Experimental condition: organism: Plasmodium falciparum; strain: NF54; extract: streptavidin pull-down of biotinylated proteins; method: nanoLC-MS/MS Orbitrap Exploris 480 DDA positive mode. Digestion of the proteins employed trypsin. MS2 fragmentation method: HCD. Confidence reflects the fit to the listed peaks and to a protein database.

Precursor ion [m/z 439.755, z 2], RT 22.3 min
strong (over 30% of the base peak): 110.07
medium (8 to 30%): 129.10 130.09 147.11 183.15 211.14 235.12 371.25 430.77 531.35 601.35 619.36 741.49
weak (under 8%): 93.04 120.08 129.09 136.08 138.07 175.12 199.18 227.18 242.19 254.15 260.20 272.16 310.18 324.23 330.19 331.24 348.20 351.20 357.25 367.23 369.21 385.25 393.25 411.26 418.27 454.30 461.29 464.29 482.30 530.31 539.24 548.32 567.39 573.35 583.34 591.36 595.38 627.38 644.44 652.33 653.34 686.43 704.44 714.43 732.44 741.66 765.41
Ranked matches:
1. IIINDYK, probability 40%
2. LLNDYIK, probability 30%
3. LLYDNLK, probability 25%
Measured neutral mass: 877.495 Da
Fragment assignments (first sequence):
| m/z | ion |
|---|---|
| 129.10 | y1-H2O |
| 130.09 | y1-NH3 |
| 136.08 | imm(Y) |
| 147.11 | y1 |
| 199.18 | a2 |
| 227.18 | b2 |
| 310.18 | y2 |
| 454.30 | b4 |
| 539.24 | y4 |
| 652.33 | y5 |
| 765.41 | y6 |
Apparently also in the isolation window: HPIISALK, charge 2, m/z 439.78; its peaks: b2 235.12, y2 260.20, y3 331.24, b3 348.20, y4 418.27, b4 461.29, y5 531.35, b6 619.36, y6 644.44, b7 732.44, y7 741.49